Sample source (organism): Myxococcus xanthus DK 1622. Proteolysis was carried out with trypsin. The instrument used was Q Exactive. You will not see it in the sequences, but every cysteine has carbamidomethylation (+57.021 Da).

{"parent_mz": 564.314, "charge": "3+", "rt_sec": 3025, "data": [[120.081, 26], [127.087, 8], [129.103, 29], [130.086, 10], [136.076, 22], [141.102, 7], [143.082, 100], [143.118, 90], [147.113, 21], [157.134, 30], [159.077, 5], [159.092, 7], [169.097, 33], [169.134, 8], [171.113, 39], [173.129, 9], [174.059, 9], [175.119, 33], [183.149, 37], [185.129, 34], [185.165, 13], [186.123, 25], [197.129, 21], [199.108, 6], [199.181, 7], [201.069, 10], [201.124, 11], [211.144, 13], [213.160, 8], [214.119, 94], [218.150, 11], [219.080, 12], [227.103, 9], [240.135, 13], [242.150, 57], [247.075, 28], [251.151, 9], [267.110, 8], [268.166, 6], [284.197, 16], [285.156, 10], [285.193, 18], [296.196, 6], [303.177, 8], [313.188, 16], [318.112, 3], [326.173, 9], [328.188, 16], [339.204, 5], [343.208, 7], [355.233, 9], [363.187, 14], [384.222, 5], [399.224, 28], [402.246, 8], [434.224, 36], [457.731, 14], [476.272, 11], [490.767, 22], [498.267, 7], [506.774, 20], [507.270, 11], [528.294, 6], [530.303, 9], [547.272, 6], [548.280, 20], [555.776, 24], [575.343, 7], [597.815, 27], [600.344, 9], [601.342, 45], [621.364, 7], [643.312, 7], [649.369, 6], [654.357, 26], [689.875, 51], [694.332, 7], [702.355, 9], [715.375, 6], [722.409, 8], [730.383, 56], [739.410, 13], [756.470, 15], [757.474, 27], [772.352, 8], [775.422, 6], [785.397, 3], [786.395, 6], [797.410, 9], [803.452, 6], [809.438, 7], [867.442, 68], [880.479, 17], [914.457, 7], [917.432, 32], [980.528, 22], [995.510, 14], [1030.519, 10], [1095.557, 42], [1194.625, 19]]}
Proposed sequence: AAAVALVDIHEAQVQR
Chance of being right: 0.99
Modified residues: none | Formula: C73H123N23O23 | Calculated monoisotopic mass: 1689.9162 Da | Share of listed intensity explained: 47% | Protein: PBS lyase HEAT-like repeat protein (MXAN_6961, Q1CWZ7) | Neutral mass: 1689.920 Da
Fragment ions: {"175.119": "y1", "303.177": "y2", "402.246": "y3", "530.303": "y4", "601.342": "y5", "730.383": "y6", "867.442": "y7", "434.224": "y7++", "980.528": "y8", "490.767": "y8++", "1095.557": "y9", "548.280": "y9++", "1194.625": "y10", "597.815": "y10++", "654.357": "y11++", "689.875": "y12++", "739.410": "y13++", "143.082": "b2", "214.119": "b3", "313.188": "b4", "384.222": "b5", "186.123": "a3", "285.193": "a4", "242.150": "AAV internal", "284.197": "VAL internal", "328.188": "LVD internal", "355.233": "AVAL internal", "399.224": "ALVD internal"}